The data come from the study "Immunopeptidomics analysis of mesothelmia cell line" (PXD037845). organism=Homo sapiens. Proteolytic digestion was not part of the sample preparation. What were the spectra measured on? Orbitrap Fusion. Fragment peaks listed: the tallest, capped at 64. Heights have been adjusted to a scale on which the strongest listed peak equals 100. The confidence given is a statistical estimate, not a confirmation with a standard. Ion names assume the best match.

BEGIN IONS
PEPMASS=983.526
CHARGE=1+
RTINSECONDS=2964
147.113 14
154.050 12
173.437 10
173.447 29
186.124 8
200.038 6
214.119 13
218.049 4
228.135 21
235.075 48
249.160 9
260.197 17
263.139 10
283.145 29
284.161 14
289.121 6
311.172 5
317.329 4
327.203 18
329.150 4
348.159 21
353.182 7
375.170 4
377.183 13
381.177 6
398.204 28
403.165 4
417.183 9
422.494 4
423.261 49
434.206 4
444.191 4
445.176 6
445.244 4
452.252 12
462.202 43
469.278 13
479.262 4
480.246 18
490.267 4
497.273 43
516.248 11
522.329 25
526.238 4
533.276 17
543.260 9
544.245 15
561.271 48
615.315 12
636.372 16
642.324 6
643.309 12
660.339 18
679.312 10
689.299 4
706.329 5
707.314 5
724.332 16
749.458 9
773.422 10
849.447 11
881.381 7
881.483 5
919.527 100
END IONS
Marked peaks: 147.113 y1; 235.075 b2; 260.197 y2; 284.161 b3-CH4SO; 327.203 LNV internal; 348.159 b3; 375.170 M[+15.9949]LN internal; 377.183 NVY internal; 398.204 b4-CH4SO; 423.261 y3; 434.206 a4; 444.191 b4-H2O; 445.176 b4-NH3; 462.202 b4; 490.267 LNVY internal; 497.273 b5-CH4SO; 522.329 y4; 533.276 a5; 543.260 b5-H2O; 544.245 b5-NH3; 561.271 b5; 636.372 y5; 660.339 b6-CH4SO; 706.329 b6-H2O; 707.314 b6-NH3; 724.332 b6; 749.458 y6; 773.422 b7-CH4SO; 919.527 parent-CH4SO
Assignment: SM[+15.9949]LNVYLK [0.99]
PTMs: oxidation on M2
Explained intensity: 65%
Cleavages seen: 6 of 7
Source protein: Cytochrome c oxidase subunit 6A1, mitochondrial (COX6A1, P12074)
Protein positions: 53-60
Taxon: Homo sapiens